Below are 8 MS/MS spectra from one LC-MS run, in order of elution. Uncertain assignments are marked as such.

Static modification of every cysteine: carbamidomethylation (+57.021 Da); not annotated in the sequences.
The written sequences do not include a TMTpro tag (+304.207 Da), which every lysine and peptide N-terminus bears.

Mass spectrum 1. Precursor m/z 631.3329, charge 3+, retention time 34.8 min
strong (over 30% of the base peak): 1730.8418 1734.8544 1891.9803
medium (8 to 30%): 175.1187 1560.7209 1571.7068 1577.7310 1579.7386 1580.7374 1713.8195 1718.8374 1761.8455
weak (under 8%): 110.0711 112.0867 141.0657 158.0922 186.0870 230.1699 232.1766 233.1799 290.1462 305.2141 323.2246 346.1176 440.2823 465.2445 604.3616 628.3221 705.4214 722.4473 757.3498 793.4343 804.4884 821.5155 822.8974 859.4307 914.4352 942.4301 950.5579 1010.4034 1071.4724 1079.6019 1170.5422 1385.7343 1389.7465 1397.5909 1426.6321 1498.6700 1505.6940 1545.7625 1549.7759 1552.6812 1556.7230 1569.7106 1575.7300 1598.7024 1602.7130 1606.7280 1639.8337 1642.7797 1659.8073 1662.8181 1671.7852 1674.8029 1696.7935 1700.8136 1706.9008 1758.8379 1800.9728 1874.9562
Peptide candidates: {"ANCYEEVKDR": "90%"}
Molecular formula: C68[13C]14H132N18[15N]4O26S | Precursor error: +0.7 ppm | Matched intensity: 26% | Bond coverage: 6 of 9 | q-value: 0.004 | Observed mass: 1890.977 Da
Assignments:
| m/z | ion |
|---|---|
| 112.0867 | imm(R-NH3) |
| 158.0922 | y1-NH3 |
| 175.1187 | y1 |
| 290.1462 | y2 |
| 305.2141 | cleaved tag |
| 705.4214 | y3-NH3 |
| 722.4473 | y3 |
| 804.4884 | y4-NH3 |
| 821.5155 | y4 |
| 859.4307 | b9++ |
| 914.4352 | a5 |
| 942.4301 | b5 |
| 950.5579 | y5 |
| 1071.4724 | b6 |
| 1079.6019 | y6 |
| 1170.5422 | b7 |
| 1891.9803 | p |

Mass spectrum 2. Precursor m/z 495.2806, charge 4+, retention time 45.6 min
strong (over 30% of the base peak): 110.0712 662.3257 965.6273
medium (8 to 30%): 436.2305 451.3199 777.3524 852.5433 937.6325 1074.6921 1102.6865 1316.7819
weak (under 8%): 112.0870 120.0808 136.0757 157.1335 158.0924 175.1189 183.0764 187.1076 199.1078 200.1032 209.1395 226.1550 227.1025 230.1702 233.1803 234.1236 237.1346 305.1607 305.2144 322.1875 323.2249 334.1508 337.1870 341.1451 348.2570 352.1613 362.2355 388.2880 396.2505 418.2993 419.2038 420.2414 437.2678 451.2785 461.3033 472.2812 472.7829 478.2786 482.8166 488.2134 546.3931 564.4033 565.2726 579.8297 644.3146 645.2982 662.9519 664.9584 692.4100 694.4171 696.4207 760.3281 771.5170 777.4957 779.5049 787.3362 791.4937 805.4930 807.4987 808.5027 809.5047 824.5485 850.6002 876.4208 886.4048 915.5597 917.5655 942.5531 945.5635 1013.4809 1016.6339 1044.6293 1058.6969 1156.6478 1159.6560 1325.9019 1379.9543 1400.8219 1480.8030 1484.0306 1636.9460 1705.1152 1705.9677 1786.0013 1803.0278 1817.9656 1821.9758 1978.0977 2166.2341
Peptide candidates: {"DKLHVDPENFR": "99%"}
Molecular formula: C76[13C]14H142N20[15N]4O25 | Precursor error: +0.2 ppm | Matched intensity: 75% | Bond coverage: 10 of 10 | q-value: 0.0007 | Observed mass: 1977.093 Da
Assignments:
| m/z | ion |
|---|---|
| 110.0712 | imm(H) |
| 112.0870 | imm(R-NH3) |
| 120.0808 | imm(F) |
| 158.0924 | y1-NH3 |
| 175.1189 | y1 |
| 199.1078 | int(PE-CO) |
| 209.1395 | int(HV-CO) |
| 227.1025 | int(PE) |
| 237.1346 | int(HV) |
| 305.1607 | y2-NH3 |
| 305.2144 | cleaved tag |
| 322.1875 | y2 |
| 341.1451 | int(PEN) |
| 352.1613 | int(HVD) |
| 419.2038 | y3-NH3 |
| 420.2414 | b1 |
| 436.2305 | y3 |
| 488.2134 | int(PENF) |
| 546.3931 | int(KL) |
| 565.2726 | y4 |
| 644.3146 | y5-H2O |
| 645.2982 | y5-NH3 |
| 662.3257 | y5 |
| 760.3281 | y6-NH3 |
| 777.3524 | y6 |
| 824.5485 | a2 |
| 852.5433 | b2 |
| 876.4208 | y7 |
| 937.6325 | a3 |
| 965.6273 | b3 |
| 1013.4809 | y8 |
| 1074.6921 | a4 |
| 1102.6865 | b4 |
| 1316.7819 | b6 |
| 1978.0977 | p |

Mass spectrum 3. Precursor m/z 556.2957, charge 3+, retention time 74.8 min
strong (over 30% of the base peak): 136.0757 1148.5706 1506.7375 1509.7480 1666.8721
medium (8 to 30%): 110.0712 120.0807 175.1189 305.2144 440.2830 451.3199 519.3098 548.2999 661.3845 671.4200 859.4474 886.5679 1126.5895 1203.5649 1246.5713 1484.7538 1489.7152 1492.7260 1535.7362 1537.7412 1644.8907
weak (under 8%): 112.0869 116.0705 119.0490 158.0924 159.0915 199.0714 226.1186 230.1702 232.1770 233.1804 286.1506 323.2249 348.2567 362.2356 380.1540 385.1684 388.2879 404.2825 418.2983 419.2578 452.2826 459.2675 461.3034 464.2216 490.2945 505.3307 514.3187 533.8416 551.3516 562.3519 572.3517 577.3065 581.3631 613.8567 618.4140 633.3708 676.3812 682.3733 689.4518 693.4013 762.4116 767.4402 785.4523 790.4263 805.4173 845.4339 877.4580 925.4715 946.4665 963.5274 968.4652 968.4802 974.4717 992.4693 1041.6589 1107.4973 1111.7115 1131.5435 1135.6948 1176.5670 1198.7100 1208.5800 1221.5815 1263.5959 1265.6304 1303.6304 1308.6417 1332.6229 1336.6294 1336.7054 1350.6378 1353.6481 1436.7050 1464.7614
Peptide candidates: {"VDYYEVLGVQR + a sodium ion in place of a proton (+21.982 Da) (site open)": "90%"}
Observed mass: 1665.865 Da
Assignments:
| m/z | ion |
|---|---|
| 112.0869 | imm(R-NH3) |
| 136.0757 | imm(Y) |
| 158.0924 | y1-NH3 |
| 175.1189 | y1 |
| 286.1506 | y2-NH3 |
| 305.2144 | cleaved tag |
| 404.2825 | b1 |
| 459.2675 | y4 |
| 519.3098 | b2 |
| 572.3517 | y5 |
| 671.4200 | y6 |
| 682.3733 | b3 |
| 805.4173 | y7-NH3 |
| 845.4339 | b4 |
| 968.4802 | y8-NH3 |
| 1131.5435 | y9-NH3 |
| 1148.5706 | y9 |
| 1246.5713 | y10-NH3 |
| 1263.5959 | y10 |
| 1265.6304 | b8 |
| 1666.8721 | p |

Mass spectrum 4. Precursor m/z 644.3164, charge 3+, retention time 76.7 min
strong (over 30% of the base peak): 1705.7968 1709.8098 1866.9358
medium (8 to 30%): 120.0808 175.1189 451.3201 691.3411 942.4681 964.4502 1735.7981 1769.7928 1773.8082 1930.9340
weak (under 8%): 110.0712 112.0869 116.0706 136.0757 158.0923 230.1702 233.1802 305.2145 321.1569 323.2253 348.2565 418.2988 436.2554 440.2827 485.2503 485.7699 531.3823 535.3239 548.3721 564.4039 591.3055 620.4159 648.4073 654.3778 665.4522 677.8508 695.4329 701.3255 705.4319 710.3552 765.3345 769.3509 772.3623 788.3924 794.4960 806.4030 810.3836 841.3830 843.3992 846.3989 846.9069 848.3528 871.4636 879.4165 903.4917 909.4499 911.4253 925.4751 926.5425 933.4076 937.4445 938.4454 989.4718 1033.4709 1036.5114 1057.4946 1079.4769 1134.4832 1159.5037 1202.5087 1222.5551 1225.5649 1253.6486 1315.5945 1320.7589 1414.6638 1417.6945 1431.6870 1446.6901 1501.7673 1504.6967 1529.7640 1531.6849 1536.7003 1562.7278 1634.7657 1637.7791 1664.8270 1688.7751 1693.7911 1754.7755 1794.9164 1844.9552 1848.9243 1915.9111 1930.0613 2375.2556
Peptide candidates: {"MVIGM[+15.9949]DVAASEFYR, carrying a sodium ion in place of a proton (+21.982 Da) at an undetermined site": "40%"}
Observed mass: 1929.927 Da
Assignments:
| m/z | ion |
|---|---|
| 112.0869 | imm(R-NH3) |
| 120.0808 | imm(F) |
| 136.0757 | imm(Y) |
| 158.0923 | y1-NH3 |
| 175.1189 | y1 |
| 305.2145 | cleaved tag |
| 321.1569 | y2-NH3 |
| 436.2554 | b1 |
| 485.2503 | y3 |
| 535.3239 | b2 |
| 620.4159 | a3 |
| 648.4073 | b3 |
| 701.3255 | y5 |
| 705.4319 | b4 |
| 772.3623 | y6 |
| 843.3992 | y7 |
| 925.4751 | b6-CH4SO |
| 942.4681 | y8 |
| 989.4718 | b6 |
| 1079.4769 | y9 |
| 1253.6486 | b10-CH4SO |
| 1431.6870 | y13-CH4SO |
| 1446.6901 | b11 |
| 1529.7640 | b12-CH4SO |
| 1930.9340 | p |

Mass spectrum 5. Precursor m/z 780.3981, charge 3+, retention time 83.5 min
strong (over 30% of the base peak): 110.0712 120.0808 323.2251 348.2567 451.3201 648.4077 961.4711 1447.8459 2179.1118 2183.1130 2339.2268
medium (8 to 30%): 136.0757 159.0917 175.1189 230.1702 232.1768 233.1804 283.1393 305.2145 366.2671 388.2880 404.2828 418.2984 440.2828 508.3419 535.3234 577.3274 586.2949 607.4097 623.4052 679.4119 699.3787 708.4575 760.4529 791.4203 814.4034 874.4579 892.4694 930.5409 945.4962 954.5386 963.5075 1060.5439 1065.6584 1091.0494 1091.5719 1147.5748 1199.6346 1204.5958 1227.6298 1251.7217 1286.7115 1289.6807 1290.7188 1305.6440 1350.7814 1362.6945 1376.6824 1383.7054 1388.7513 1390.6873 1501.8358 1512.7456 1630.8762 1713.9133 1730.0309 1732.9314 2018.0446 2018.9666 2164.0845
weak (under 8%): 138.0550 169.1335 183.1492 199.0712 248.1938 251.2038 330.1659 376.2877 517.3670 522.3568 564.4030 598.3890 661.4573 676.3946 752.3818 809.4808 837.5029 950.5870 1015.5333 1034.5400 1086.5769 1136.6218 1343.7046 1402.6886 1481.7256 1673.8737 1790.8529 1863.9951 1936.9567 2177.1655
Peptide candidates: {"GTGGVDTAATGSVFDIS[-18.0106]NLDR": "50%", "GTGGVDTAATGSVFDISNLD[-18.0106]R": "35%"}
The doubt is over which residue is modified.
Observed mass: 2338.172 Da
Assignments (best match):
| m/z | ion |
|---|---|
| 120.0808 | imm(F) |
| 175.1189 | y1 |
| 305.2145 | cleaved tag |
| 577.3274 | b4 |
| 586.2949 | y5 |
| 676.3946 | b5 |
| 699.3787 | y6 |
| 791.4203 | b6 |
| 814.4034 | y7 |
| 874.4579 | b7-H2O |
| 892.4694 | b7 |
| 945.4962 | b8-H2O |
| 961.4711 | y8 |
| 963.5075 | b8 |
| 1034.5400 | b9 |
| 1060.5439 | y9 |
| 1147.5748 | y10 |
| 1204.5958 | y11 |
| 1305.6440 | y12 |
| 1376.6824 | y13 |
| 1936.9567 | b18 |

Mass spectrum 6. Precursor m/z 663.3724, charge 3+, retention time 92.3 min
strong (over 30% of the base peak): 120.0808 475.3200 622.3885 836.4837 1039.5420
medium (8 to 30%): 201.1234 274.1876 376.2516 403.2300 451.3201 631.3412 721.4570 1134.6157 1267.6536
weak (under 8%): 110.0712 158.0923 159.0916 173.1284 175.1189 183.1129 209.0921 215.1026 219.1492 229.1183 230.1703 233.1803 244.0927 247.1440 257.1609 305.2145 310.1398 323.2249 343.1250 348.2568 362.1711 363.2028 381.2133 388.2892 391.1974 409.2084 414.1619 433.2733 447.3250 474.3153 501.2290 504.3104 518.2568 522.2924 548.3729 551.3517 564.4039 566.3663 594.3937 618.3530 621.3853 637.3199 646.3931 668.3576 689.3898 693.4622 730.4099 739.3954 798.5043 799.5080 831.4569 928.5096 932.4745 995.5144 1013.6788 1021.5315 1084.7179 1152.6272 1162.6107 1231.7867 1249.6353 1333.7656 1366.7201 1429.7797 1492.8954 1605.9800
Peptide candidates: {"AVFVDLE[-18.0106]PTVIDEVR": "90%"}
Molecular formula: C85[13C]7H147N19[15N]2O27 | Precursor error: +0.1 ppm | Matched intensity: 85% | Bond coverage: 14 of 14 | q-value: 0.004 | Observed mass: 1987.095 Da
Assignments:
| m/z | ion |
|---|---|
| 120.0808 | imm(F) |
| 158.0923 | y1-NH3 |
| 173.1284 | int(TV-CO) |
| 175.1189 | y1 |
| 183.1129 | int(TV-H2O) |
| 201.1234 | int(TV) |
| 209.0921 | int(E[-18.0106]P) |
| 215.1026 | int(VD) |
| 219.1492 | int(VF-CO) |
| 229.1183 | int(DL) |
| 247.1440 | int(VF) |
| 257.1609 | y2-NH3 |
| 274.1876 | y2 |
| 305.2145 | cleaved tag |
| 310.1398 | int(E[-18.0106]PT) |
| 348.2568 | a1 |
| 362.1711 | int(FVD) |
| 376.2516 | b1 |
| 403.2300 | y3 |
| 409.2084 | int(E[-18.0106]PTV) |
| 447.3250 | a2 |
| 475.3200 | b2 |
| 501.2290 | y4-NH3 |
| 518.2568 | y4 |
| 594.3937 | a3 |
| 622.3885 | b3 |
| 631.3412 | y5 |
| 693.4622 | a4 |
| 721.4570 | b4 |
| 730.4099 | y6 |
| 831.4569 | y7 |
| 836.4837 | b5 |
| 928.5096 | y8 |
| 1021.5315 | y9-H2O |
| 1039.5420 | y9 |
| 1134.6157 | y10-H2O |
| 1152.6272 | y10 |
| 1249.6353 | y11-H2O |
| 1267.6536 | y11 |
| 1366.7201 | y12 |

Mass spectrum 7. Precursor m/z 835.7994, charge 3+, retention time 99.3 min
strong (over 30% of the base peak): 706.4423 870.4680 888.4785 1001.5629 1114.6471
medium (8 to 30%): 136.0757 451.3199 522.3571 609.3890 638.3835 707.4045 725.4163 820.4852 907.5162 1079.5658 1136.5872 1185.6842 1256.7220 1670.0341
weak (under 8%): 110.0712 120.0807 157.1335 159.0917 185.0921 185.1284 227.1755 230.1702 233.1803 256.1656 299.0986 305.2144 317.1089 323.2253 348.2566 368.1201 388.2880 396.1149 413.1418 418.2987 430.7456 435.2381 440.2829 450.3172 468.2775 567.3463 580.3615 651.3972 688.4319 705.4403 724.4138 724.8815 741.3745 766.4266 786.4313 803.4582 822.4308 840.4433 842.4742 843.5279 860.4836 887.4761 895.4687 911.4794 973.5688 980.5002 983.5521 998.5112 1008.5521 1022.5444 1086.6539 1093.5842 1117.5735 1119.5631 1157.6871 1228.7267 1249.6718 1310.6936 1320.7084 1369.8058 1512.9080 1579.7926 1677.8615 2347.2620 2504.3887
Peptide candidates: {"YVASYLLAALGGN[+0.9840]SNPSAK": "99%"}
Molecular formula: C101[13C]14H183N23[15N]4O34 | Precursor error: -0.3 ppm | Matched intensity: 87% | Bond coverage: 18 of 18 | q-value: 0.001 | Observed mass: 2504.376 Da
Assignments:
| m/z | ion |
|---|---|
| 136.0757 | imm(Y) |
| 157.1335 | int(LA-CO) |
| 185.0921 | int(PS) |
| 185.1284 | int(LA) |
| 227.1755 | int(LL) |
| 256.1656 | int(LAA) |
| 299.0986 | int(N[+0.9840]SN-H2O) |
| 305.2144 | cleaved tag |
| 317.1089 | int(N[+0.9840]SN) |
| 440.2829 | a1 |
| 451.3199 | y1 |
| 468.2775 | b1 |
| 522.3571 | y2 |
| 567.3463 | b2 |
| 609.3890 | y3 |
| 638.3835 | b3 |
| 688.4319 | y4-H2O |
| 706.4423 | y4 |
| 707.4045 | b4-H2O |
| 725.4163 | b4 |
| 803.4582 | y5-NH3 |
| 820.4852 | y5 |
| 860.4836 | a5 |
| 870.4680 | b5-H2O |
| 888.4785 | b5 |
| 907.5162 | y6 |
| 973.5688 | a6 |
| 983.5521 | b6-H2O |
| 1001.5629 | b6 |
| 1022.5444 | y7 |
| 1079.5658 | y8 |
| 1086.6539 | a7 |
| 1114.6471 | b7 |
| 1119.5631 | y9-NH3 |
| 1136.5872 | y9 |
| 1157.6871 | a8 |
| 1185.6842 | b8 |
| 1228.7267 | a9 |
| 1249.6718 | y10 |
| 1256.7220 | b9 |
| 1320.7084 | y11 |
| 1369.8058 | b10 |

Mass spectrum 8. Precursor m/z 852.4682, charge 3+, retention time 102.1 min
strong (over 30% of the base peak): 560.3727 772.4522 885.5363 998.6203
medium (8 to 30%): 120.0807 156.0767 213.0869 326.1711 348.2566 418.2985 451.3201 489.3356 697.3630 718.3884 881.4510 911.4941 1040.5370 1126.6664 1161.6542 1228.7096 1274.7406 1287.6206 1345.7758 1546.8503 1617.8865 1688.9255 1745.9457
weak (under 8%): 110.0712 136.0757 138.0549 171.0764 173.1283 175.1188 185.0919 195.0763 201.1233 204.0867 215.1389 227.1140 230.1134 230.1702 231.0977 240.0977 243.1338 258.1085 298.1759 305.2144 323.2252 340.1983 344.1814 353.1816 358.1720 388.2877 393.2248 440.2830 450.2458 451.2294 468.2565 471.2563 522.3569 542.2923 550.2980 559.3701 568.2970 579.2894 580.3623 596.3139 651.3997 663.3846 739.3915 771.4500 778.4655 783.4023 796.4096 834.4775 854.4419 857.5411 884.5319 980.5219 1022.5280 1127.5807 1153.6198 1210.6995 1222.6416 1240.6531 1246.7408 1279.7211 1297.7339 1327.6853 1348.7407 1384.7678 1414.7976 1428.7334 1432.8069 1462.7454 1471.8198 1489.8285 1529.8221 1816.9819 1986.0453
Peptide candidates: {"LAAPDLLETSSLETITQQLAH": "99%"}
Molecular formula: C106[13C]7H188N26[15N]2O38 | Precursor error: +0.5 ppm | Matched intensity: 60% | Bond coverage: 19 of 20 | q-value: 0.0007 | Observed mass: 2554.383 Da
Assignments:
| m/z | ion |
|---|---|
| 110.0712 | imm(H) |
| 156.0767 | y1 |
| 173.1283 | int(SL-CO) |
| 185.0919 | int(PD-CO) |
| 201.1233 | int(SL) |
| 213.0869 | int(PD) |
| 215.1389 | int(TI) |
| 227.1140 | y2 |
| 230.1134 | int(TQ) |
| 231.0977 | int(ET) |
| 243.1338 | int(LE) |
| 305.2144 | cleaved tag |
| 326.1711 | int(PDL) |
| 340.1983 | y3 |
| 344.1814 | int(LET) |
| 358.1720 | int(TQQ) |
| 418.2985 | b1 |
| 450.2458 | y4-H2O |
| 451.2294 | y4-NH3 |
| 468.2565 | y4 |
| 471.2563 | int(ITQQ) |
| 489.3356 | b2 |
| 560.3727 | b3 |
| 568.2970 | int(PDLLE) |
| 579.2894 | y5-NH3 |
| 596.3139 | y5 |
| 697.3630 | y6 |
| 772.4522 | b5 |
| 857.5411 | a6 |
| 885.5363 | b6 |
| 911.4941 | y8 |
| 998.6203 | b7 |
| 1022.5280 | y9-H2O |
| 1040.5370 | y9 |
| 1153.6198 | y10 |
| 1210.6995 | b9-H2O |
| 1222.6416 | y11-H2O |
| 1228.7096 | b9 |
| 1240.6531 | y11 |
| 1297.7339 | b10-H2O |
| 1327.6853 | y12 |
| 1384.7678 | b11-H2O |
| 1428.7334 | y13 |
| 1745.9457 | b14 |

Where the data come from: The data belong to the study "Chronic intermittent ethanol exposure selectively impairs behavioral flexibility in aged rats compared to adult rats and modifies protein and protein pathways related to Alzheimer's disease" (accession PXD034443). Derived from Rattus norvegicus. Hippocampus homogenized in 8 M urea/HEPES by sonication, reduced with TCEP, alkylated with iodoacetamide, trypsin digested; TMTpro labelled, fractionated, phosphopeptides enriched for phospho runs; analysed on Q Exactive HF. Experimental condition: material: hippocampus; time: aged (70 weeks old at start); tmt mix: ethanol gavage and water gavage rats; fraction: 2. Protein digestion was performed with trypsin. Recorded on Q Exactive HF.